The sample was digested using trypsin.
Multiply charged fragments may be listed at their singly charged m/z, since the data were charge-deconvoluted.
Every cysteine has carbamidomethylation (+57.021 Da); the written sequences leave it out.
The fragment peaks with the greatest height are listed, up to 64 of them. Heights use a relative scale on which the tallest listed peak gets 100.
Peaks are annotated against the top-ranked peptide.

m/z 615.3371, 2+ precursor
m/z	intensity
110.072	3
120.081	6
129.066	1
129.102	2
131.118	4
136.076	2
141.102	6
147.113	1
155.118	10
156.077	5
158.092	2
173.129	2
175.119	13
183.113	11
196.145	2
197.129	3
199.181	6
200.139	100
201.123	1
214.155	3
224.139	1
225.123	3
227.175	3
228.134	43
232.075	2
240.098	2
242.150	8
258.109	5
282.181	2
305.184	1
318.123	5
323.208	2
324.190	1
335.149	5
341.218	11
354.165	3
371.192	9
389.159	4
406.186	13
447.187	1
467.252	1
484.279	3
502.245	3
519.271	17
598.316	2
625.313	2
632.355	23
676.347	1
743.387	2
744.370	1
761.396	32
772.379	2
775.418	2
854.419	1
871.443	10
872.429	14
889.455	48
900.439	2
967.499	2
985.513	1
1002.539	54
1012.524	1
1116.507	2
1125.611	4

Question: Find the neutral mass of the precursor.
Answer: Using (m/z − 1.00728) × 2, the mass is 1228.660 Da.

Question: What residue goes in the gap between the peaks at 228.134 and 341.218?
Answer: The peaks are 113.084 apart, matching leucine or isoleucine (L/I) with residue mass 113.084.

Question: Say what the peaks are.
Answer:
175.119 → y1
335.149 → y2
406.186 → y3
519.271 → y4
632.355 → y5
761.396 → y6
889.455 → y7
1002.539 → y8
228.134 → b2
341.218 → b3
598.316 → b5
158.092 → y1-NH3
318.123 → y2-NH3
389.159 → y3-NH3
502.245 → y4-NH3
743.387 → y6-H2O
744.370 → y6-NH3
871.443 → y7-H2O
872.429 → y7-NH3
985.513 → y8-NH3
323.208 → b3-H2O
324.190 → b3-NH3
200.139 → a2
199.181 → internal II-CO
214.155 → internal IQ-CO
227.175 → internal II
232.075 → internal AC
240.098 → internal QE-H2O
242.150 → internal IQ
258.109 → internal QE
371.192 → internal IQE
484.279 → internal IIQE

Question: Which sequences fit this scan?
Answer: NIIQEILACR (0.99)

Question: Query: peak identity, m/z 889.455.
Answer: The ion observed at m/z 889.455 is y7. It represents the last 7 residues (QEILACR), charge 1+.

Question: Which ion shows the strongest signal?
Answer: It is a2 at m/z 200.139: the first 2 residues (NI), charge 1+, minus CO.

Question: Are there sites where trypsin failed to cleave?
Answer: It has none.

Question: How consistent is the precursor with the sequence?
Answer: By calculation the m/z is 615.3372, which means an error of -0.1 ppm.